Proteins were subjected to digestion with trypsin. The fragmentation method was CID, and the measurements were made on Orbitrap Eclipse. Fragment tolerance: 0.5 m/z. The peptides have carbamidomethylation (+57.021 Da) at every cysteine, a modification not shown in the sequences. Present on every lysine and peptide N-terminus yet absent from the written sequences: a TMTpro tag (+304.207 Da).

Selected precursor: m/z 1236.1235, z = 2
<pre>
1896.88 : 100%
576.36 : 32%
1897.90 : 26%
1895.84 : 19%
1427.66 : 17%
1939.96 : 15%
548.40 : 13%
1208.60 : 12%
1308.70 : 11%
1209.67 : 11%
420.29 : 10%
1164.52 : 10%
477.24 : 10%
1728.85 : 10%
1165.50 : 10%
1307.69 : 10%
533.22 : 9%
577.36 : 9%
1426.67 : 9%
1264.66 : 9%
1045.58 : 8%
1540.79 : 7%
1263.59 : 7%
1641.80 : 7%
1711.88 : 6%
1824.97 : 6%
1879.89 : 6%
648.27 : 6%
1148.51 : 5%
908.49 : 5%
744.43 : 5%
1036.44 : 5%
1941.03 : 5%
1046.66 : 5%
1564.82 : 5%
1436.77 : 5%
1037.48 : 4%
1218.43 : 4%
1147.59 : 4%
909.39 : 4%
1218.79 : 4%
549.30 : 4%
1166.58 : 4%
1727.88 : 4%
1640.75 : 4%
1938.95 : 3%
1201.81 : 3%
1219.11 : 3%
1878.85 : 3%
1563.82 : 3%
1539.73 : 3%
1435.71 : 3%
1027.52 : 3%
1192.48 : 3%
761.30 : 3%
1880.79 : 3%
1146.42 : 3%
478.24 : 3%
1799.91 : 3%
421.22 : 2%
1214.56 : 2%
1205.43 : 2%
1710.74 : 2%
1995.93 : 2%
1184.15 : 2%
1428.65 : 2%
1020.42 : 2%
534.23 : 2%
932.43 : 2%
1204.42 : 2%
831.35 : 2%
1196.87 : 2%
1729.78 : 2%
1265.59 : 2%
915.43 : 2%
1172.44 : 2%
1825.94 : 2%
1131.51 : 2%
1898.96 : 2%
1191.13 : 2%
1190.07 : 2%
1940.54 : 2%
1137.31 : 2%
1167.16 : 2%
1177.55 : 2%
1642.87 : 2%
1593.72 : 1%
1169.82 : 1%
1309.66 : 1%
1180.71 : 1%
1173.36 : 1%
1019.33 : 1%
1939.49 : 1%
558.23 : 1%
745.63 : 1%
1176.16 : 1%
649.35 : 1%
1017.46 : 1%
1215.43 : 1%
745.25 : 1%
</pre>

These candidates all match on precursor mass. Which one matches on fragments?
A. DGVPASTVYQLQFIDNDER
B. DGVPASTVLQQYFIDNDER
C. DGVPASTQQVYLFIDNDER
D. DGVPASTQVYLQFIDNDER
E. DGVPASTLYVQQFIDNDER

Candidate E.

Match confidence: 99%
Ions assigned: 420.29 b(1), 421.22 b(1) 13C, 477.24 b(2), 478.24 b(2) 13C, 533.22 y(4), 534.23 y(4) 13C, 548.40 a(3), 576.36 b(3), 577.36 b(3) 13C, 648.27 y(5), 649.35 y(5) 13C, 744.43 b(5), 745.25 b(5) 13C, 761.30 y(6), 831.35 b(6), 908.49 y(7), 932.43 b(7), 1027.52 b(8)-H2O, 1036.44 y(8), 1045.58 b(8), 1046.66 b(8) 13C, 1146.42 y(9)-H2O, 1147.59 y(9)-NH3, 1164.52 y(9), 1208.60 b(9), 1209.67 b(9) 13C, 1263.59 y(10), 1307.69 b(10), 1426.67 y(11), 1435.71 b(11), 1539.73 y(12), 1563.82 b(12), 1640.75 y(13), 1710.74 y(14)-NH3, 1727.88 y(14), 1878.85 y(16)-NH3, 1895.84 y(16), 1938.95 b(15)